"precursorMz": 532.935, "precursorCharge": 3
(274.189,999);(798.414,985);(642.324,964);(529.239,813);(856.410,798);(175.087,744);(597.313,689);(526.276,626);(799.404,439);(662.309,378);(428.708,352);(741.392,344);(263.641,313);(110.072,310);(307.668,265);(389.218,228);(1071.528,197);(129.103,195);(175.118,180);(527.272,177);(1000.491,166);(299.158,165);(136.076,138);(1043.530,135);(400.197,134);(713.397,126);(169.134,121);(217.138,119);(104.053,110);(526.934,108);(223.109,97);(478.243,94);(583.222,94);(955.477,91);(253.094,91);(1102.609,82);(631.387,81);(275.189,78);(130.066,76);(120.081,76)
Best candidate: AARDDIVGW(+15.99)AHDVR
Reliability: 90%
Modifications: oxidation on W9 | Chemical formula: C68H105N23O22 | Theoretical neutral mass: 1595.7805 Da | Intensity explained: 78% | Bond coverage: 9 of 13 | Source protein: Flavodoxin (DVU_2680, P00323) | Measured neutral mass: 1595.783 Da
Interpreted peaks: 110.07 immonium H, 175.12 y_1, 253.09 int HD, 263.64 y_4^2, 274.19 y_2, 299.16 y_5^2, 389.22 y_3, 400.20 y_6^2, 428.71 y_7^2, 478.24 y_8^2, 526.28 y_4, 526.93 prec-H2O^3, 527.27 prec-H2O^3 M+1, 529.24 b_5, 597.31 y_5, 642.32 b_6, 662.31 b_12^2, 713.40 a_7, 741.39 b_7, 798.41 b_8, 856.41 y_7, 955.48 y_8, 1000.49 b_9, 1043.53 a_10, 1071.53 b_10

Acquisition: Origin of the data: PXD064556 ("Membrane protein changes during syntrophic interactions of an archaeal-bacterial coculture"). The study covers Nitratidesulfovibrio vulgaris str. Hildenborough and Methanococcus maripaludis S2. The sample: material: whole cells; medium: CCMA medium, anaerobic, 37 °C; time: stationary phase. The enzyme used for digestion was trypsin. Spectra were acquired by HCD fragmentation; the instrument was Orbitrap Exploris 480.